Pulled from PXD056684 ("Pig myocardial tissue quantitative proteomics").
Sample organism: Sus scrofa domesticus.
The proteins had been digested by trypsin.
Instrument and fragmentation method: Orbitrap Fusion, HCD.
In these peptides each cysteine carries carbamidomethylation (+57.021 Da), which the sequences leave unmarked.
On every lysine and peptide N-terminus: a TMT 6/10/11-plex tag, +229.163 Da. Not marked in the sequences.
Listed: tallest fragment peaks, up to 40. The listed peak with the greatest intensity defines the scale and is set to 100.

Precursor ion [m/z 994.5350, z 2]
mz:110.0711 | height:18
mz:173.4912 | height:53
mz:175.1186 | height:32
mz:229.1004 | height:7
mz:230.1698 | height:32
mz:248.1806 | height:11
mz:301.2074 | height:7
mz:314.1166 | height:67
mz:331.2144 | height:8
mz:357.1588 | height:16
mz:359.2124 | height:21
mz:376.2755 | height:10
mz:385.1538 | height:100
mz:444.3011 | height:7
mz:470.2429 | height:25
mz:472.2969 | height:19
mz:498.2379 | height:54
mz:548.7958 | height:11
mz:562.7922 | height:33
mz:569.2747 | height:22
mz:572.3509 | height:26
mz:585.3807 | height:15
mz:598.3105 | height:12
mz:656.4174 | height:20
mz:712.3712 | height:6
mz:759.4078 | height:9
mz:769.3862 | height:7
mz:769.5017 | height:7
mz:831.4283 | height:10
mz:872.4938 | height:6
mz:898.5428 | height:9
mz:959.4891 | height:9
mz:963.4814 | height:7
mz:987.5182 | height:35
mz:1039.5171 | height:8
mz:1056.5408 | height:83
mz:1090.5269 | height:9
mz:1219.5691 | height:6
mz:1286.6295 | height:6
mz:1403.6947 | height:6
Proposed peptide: ELLALETALGGQCLDR, strong, 90%
Calculated monoisotopic mass: 1987.0611 Da
Mass error: -2.9 ppm
Bonds covered: 7 of 15
Stretches of unproven order: T7-D15
Peak identities:
175.1186 y1
230.1698 tag ion
331.2144 a1
359.2124 b1
444.3011 a2
472.2969 b2
585.3807 b3
656.4174 b4
769.5017 b5
898.5428 b6
1090.5269 y10
1219.5691 y11
1403.6947 y13